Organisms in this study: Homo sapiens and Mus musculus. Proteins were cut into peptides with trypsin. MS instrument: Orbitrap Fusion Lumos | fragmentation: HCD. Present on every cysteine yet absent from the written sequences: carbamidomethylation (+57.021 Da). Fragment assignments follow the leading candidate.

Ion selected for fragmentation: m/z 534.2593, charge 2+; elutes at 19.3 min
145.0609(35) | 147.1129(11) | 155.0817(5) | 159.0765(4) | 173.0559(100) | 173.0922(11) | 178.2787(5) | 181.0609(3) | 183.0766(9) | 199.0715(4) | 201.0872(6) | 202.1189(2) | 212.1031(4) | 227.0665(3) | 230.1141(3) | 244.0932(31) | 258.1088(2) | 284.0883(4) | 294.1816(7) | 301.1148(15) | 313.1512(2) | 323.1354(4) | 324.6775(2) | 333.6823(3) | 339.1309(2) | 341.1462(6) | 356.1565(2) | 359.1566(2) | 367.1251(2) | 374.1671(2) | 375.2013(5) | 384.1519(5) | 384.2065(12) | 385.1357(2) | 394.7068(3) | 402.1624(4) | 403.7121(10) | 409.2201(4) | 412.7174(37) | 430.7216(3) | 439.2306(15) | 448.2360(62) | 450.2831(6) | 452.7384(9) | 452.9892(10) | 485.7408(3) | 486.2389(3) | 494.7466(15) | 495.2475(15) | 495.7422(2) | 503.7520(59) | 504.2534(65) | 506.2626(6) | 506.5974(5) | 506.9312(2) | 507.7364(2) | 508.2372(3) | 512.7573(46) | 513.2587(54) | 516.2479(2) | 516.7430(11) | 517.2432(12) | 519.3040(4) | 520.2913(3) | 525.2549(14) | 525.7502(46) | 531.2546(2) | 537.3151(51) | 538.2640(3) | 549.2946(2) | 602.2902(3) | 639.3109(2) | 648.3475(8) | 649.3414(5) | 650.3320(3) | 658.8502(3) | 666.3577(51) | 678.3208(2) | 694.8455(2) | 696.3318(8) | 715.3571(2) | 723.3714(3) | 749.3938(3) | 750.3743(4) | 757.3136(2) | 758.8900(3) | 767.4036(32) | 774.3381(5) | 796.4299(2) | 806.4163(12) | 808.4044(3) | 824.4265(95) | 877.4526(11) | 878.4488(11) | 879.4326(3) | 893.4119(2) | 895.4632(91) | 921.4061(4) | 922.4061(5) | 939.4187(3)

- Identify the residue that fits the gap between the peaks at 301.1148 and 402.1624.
  A residue mass of 101.0477, that of threonine (T), matches the observed gap of 101.0476.

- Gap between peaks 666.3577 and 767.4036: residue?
  The observed gap, 101.0459, agrees with the residue mass of threonine (T), 101.0477.

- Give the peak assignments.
  y1 +K	147.1129
y2 +F	294.1816
y3 +R	450.2831
y4 +S	537.3151
y5 +E	666.3577
y5 2+	333.6823
y6 +T	767.4036
y6 2+	384.2065
y7 +G	824.4265
y7 2+	412.7174
y8 +A	895.4632
y8 2+	448.2360
b1 +(+43.01)-E	173.0559
b2 +A	244.0932
b3 +G	301.1148
b4 +T	402.1624
b7 +ESR	774.3381
b8 +F	921.4061
y4-H2O	519.3040
y4-NH3	520.2913
y5-H2O	648.3475
y5-H2O 2+	324.6775
y6-H2O	749.3938
y6-NH3	750.3743
y6-H2O 2+	375.2013
y7-H2O	806.4163
y7-H2O 2+	403.7121
y8-H2O	877.4526
y8-H2O 2+	439.2306
b4-H2O	384.1519
b7-NH3	757.3136
a1	145.0609
a4	374.1671
a8	893.4119
parent-H2O 2+	525.2549
parent-NH3 2+	525.7502
internal-GT	159.0765
internal-AGT-H2O	212.1031
internal-AGT	230.1141
internal-AGTE	359.1566
y8-H2O isotope	878.4488
b8 isotope	922.4061

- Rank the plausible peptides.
  (+43.01)-EAGTESRFK
Certainty: probable

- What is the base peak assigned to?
  For m/z 173.0559, the assignment is b1: the first residue (E), charge 1+.

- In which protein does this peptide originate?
  Trinucleotide repeat-containing gene 6B protein (TNRC6B, Q9UPQ9, Homo sapiens), residues 1389 to 1397 (not unique: other genes encoding it, 1).

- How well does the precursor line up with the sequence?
  The computed m/z is 534.2594; the error is therefore -0.3 ppm.

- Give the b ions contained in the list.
  b1, b2, b3, b4, b7 and b8.